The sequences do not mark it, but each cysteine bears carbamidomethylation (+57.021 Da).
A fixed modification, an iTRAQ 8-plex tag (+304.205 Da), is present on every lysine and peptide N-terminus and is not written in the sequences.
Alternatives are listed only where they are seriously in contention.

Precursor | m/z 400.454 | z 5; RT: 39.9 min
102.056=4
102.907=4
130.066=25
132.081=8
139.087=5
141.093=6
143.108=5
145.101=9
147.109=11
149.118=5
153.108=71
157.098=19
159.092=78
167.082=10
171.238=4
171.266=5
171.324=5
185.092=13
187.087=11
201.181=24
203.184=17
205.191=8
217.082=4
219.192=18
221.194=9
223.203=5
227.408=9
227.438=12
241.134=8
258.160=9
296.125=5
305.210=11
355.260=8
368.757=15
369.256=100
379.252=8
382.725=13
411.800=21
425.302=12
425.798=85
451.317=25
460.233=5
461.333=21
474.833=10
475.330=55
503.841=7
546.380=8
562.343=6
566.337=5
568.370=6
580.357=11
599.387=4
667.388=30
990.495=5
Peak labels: 451.317 (y1), 580.357 (y2), 667.388 (y3), 382.725 (y4^2), 369.256 (b1^2), 425.798 (b2^2), 475.330 (b3^2), 568.370 (b4^2), 562.343 (y2-H2O), 157.098 (internal PS-CO), 167.082 (internal PS-H2O), 185.092 (internal PS), 217.082 (internal SE), 102.056 (immonium E), 159.092 (immonium W), 305.210 (intact tag)
Likeliest peptide: KLVWVPSEK
Probability correct: 99%
Share of listed intensity explained: 52% | Bond coverage: 8 of 8 | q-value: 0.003 | Order taken from the database: none

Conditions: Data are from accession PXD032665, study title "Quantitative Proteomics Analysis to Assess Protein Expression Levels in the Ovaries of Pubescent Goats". The sample originates from Capra hircus. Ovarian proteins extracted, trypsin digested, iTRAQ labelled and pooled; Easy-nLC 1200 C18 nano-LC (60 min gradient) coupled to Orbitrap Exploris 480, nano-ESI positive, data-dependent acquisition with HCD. The protease here was trypsin.